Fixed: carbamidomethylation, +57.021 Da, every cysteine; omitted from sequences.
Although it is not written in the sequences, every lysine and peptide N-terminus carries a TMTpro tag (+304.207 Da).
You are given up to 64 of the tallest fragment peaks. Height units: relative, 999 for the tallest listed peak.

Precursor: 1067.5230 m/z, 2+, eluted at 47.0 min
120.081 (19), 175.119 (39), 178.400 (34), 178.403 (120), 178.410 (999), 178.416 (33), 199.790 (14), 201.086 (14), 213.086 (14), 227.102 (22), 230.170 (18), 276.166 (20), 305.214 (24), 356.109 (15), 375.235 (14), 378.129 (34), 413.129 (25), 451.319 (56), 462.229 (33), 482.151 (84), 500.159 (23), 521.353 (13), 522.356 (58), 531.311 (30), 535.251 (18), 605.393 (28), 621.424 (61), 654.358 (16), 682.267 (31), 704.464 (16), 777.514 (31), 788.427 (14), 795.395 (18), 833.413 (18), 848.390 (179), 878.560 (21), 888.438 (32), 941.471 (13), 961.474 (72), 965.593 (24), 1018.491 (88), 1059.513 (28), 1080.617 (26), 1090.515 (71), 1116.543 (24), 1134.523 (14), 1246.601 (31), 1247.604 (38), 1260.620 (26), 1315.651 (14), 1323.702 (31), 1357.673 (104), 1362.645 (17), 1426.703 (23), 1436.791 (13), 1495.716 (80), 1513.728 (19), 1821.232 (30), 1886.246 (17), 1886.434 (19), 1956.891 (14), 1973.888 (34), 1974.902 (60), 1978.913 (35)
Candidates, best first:
1. PENQDIDWGALEGETR (prob. 0.80)
Measured neutral mass: 2133.031 Da
Fragment annotation: 175.119: y1; 276.166: y2; 462.229: y4; 1018.491: y9; 1246.601: y11; 531.311: b2; 888.438: b5; 1116.543: b7; 305.214: intact tag; 1247.604: y11 isotope

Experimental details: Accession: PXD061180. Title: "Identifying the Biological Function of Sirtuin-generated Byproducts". The sample derives from Homo sapiens. Sample conditions: strain: HCT116; material: cell lysate; extract: soluble fraction after 48-58 °C heat gradient; multiplexed treatments: water control, O-acetyl-ADP-ribose, ADP-ribose, nicotinamide, NAD, AMP (1 mM each). Proteins were cut into peptides with trypsin. Instrument: Orbitrap Fusion Lumos (fragmentation by HCD).